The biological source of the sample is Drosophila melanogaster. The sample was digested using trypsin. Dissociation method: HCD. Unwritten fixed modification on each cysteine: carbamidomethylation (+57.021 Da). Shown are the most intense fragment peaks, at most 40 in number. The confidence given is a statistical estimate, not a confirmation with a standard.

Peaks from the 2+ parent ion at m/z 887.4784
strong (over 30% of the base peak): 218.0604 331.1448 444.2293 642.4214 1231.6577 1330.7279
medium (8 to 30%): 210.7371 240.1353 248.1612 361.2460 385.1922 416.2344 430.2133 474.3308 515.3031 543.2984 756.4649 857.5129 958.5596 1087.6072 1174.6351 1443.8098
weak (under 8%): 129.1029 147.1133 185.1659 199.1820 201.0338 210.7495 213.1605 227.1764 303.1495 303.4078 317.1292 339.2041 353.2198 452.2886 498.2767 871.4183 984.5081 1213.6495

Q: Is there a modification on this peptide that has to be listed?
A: No, nothing to report.

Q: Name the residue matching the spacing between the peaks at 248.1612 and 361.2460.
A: Gap: 113.0848 | Match: leucine or isoleucine (L/I) | Residue mass: 113.0841

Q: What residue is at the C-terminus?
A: Lysine, i.e. K.

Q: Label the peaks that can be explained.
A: 147.11 [y1+ +K], 248.16 [y2+ +T], 361.25 [y3+ +L], 474.33 [y4+ +L], 642.42 [y6+ +PA], 756.46 [y7+ +N], 857.51 [y8+ +T], 958.56 [y9+ +T], 1087.61 [y10+ +E], 1174.64 [y11+ +S], 1231.66 [y12+ +G], 1330.73 [y13+ +V], 1443.81 [y14+ +L], 218.06 [b2+ +GC], 331.14 [b3+ +I], 444.23 [b4+ +L], 543.30 [b5+ +V], 129.10 [y1-H2O+], 1213.65 [y12-H2O+], 303.15 [a3+], 416.23 [a4+], 515.30 [a5+], 185.17 [int. LV-CO], 199.18 [int. IL-CO], 213.16 [int. LV], 227.18 [int. IL]

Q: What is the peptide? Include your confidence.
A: GCILVGSETTNPALLTK
Chance of being right: 99%
Competing matches: none in contention

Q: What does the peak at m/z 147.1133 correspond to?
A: The peak at m/z 147.1133 belongs to y1+, i.e. the last residue (K), charge 1+.

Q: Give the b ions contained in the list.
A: b2, b3, b4 and b5.